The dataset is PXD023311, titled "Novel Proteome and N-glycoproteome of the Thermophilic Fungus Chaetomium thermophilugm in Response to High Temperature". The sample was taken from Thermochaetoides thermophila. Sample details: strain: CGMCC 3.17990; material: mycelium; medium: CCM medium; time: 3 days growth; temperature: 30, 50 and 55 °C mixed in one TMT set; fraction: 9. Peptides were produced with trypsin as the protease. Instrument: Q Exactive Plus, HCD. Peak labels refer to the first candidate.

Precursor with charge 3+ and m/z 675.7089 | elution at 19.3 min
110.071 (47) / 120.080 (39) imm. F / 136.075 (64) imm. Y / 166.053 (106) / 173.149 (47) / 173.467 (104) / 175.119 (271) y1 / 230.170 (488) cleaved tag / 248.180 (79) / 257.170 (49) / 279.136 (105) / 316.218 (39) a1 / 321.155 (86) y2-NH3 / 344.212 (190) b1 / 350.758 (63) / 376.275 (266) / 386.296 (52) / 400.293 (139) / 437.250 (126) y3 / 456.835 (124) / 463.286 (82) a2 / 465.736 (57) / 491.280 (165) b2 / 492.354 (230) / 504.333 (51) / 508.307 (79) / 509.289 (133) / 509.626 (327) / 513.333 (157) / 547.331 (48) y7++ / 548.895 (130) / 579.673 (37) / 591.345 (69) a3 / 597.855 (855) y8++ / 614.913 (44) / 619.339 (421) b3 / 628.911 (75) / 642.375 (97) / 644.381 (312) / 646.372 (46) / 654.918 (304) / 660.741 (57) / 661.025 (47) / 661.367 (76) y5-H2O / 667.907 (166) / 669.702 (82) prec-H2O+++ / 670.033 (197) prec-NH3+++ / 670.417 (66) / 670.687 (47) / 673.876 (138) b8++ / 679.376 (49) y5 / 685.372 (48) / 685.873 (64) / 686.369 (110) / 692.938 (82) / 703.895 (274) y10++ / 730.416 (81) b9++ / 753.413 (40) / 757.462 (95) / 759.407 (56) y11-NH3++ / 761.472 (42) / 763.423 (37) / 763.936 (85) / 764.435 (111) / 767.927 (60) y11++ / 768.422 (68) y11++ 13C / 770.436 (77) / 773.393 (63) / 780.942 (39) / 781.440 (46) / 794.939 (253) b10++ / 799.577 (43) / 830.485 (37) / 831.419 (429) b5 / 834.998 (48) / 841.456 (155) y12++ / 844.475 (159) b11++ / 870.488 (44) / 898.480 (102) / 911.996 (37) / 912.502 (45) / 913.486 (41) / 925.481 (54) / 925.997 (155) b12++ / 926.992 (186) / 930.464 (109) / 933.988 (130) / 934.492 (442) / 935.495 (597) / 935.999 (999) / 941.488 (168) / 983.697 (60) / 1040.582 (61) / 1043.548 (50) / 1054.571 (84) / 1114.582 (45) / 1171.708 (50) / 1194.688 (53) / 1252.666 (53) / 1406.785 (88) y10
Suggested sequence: (tmt)-NFQPDTGK(tmt)IEVYR
Reliability: 0.99
Could also be: none found
Modified residues: a TMT 6/10/11-plex tag on the N-terminus and a TMT 6/10/11-plex tag on K8; Molecular formula: C86[13C]8H147N21[15N]2O26; Mass error: -2.4 ppm; Backbone bonds with an ion: 10 of 12; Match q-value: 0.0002; Taxon: Chaetomium thermophilum; Measured neutral mass: 2024.105 Da; Order taken from the database: P4-D5, G7-K8